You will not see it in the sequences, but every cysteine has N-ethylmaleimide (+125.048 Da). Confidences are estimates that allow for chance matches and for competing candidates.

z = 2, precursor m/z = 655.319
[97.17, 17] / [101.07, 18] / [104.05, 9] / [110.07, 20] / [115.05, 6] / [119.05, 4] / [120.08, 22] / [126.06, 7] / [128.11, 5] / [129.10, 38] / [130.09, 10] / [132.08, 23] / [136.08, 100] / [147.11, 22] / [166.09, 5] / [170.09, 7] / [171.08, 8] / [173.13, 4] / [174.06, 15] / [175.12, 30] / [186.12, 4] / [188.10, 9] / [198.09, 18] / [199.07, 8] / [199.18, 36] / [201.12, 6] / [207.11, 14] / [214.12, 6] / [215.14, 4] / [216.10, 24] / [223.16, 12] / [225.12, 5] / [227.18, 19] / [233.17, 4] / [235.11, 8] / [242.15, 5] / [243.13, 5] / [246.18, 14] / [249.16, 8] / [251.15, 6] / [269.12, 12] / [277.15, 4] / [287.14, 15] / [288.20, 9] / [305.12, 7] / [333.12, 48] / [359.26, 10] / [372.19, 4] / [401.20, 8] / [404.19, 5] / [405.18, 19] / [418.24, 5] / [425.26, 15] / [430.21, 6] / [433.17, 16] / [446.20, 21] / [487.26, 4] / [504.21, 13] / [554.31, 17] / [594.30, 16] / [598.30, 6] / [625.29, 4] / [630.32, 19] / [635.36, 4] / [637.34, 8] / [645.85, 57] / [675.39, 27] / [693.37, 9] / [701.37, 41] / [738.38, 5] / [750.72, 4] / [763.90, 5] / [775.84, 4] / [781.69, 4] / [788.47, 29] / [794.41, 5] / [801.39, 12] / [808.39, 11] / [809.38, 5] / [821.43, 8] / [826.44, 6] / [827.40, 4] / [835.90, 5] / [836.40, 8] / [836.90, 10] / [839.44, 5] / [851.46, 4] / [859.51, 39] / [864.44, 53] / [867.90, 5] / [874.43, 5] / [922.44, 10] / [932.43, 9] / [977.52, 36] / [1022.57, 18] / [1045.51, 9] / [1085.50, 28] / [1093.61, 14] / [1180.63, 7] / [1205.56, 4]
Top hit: NW[Dioxidation]LYFEHLR, probability 0.90
PTMs: dioxidation on W2
Formula: C62H84N16O16
Calculated mass: 1308.6251 Da
Intensity explained: 31%
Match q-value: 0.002
Taxon: Drosophila melanogaster
Order not shown by the fragments: none
Peak assignments:
136.08  imm(Y)
864.44  y6
333.12  b2
701.37  y5
977.52  y7
175.12  y1
120.08  imm(F)
446.20  b3
110.07  imm(H)
554.31  y4
425.26  y3
288.20  y2
305.12  a2
598.30  y8^2

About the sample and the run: Species: Drosophila melanogaster. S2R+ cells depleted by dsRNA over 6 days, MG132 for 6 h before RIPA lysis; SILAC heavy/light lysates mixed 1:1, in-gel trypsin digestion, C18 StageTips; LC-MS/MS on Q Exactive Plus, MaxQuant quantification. Sample details: strain: S2R+; material: cells; genotype: control knockdown (lacZ dsRNA). enzyme=trypsin. MS2 spectra: HCD, acquired on Q Exactive Plus.